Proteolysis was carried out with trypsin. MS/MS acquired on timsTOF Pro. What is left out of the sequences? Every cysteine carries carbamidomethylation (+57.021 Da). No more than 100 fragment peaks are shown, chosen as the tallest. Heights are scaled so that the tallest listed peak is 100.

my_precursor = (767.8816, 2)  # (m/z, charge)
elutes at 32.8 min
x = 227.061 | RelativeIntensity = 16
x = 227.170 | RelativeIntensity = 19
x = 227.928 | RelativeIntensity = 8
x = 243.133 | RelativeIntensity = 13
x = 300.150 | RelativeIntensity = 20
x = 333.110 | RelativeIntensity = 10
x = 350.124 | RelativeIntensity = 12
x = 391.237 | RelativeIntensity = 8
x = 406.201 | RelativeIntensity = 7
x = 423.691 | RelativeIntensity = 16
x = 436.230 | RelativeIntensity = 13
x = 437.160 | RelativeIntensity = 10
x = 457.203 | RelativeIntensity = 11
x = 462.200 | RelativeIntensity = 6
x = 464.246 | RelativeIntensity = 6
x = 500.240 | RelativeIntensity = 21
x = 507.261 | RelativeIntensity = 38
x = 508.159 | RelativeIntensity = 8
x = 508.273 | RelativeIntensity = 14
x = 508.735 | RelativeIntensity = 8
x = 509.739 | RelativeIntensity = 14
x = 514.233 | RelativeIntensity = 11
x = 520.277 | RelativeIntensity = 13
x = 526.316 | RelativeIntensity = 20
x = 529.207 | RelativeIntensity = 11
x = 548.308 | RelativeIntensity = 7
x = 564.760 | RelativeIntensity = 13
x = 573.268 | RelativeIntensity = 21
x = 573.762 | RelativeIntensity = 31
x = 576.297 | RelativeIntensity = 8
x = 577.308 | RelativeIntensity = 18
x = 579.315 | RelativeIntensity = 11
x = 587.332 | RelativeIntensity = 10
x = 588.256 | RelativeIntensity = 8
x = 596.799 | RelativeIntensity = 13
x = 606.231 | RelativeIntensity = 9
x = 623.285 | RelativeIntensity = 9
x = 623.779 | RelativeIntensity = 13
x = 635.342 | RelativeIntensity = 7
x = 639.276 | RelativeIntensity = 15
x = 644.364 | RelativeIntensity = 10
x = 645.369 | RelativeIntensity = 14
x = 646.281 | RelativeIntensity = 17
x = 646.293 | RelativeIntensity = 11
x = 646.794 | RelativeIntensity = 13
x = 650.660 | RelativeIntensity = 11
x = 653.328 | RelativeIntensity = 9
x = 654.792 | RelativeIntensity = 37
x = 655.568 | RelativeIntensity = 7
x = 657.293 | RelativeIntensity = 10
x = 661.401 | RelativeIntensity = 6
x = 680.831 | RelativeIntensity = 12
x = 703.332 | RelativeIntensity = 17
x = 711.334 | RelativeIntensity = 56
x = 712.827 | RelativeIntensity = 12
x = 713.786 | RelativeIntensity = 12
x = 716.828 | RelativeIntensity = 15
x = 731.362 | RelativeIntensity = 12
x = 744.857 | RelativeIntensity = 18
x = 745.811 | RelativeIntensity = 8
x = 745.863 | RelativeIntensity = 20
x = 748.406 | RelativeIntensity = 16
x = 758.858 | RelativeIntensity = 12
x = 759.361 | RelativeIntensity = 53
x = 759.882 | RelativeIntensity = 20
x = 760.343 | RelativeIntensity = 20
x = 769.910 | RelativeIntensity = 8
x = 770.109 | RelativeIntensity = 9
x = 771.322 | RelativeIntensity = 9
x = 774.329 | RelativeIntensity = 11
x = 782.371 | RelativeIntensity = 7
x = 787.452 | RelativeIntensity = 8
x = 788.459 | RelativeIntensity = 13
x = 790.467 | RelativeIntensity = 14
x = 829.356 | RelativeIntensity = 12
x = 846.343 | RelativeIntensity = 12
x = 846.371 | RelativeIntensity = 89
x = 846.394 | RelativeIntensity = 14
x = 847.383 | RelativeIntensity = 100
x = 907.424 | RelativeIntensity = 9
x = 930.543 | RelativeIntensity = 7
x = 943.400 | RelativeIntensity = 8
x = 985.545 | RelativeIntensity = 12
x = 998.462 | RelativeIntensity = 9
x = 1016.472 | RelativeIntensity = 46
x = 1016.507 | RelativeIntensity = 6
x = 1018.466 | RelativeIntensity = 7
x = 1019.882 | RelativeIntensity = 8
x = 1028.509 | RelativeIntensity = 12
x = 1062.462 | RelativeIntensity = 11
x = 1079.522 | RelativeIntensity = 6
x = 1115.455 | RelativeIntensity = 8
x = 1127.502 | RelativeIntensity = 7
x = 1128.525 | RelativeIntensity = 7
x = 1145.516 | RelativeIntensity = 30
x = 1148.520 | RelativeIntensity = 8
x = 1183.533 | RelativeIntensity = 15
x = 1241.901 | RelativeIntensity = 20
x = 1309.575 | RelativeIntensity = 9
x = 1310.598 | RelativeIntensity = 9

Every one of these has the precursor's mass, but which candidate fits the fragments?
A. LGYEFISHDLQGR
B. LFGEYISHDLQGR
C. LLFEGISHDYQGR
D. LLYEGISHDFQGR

Candidate D. Matched b and y ions: 2 for A, 2 for B, 3 for C and 12 for D.

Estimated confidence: confident
Interpreted peaks: 227.170 b2 | 423.691 y7++ | 500.240 y9-NH3++ | 507.261 y4 | 548.308 a5 | 564.760 y10-NH3++ | 573.268 y10++ | 576.297 b5 | 646.293 y11-NH3++ | 646.794 y11-NH3++ 13C | 654.792 y11++ | 680.831 b12++ | 711.334 y12++ | 759.361 y6 | 829.356 y7-NH3 | 846.394 y7 | 998.462 y9-H2O | 1016.507 y9 | 1028.509 b9 | 1127.502 y10-H2O | 1128.525 y10-NH3 | 1145.516 y10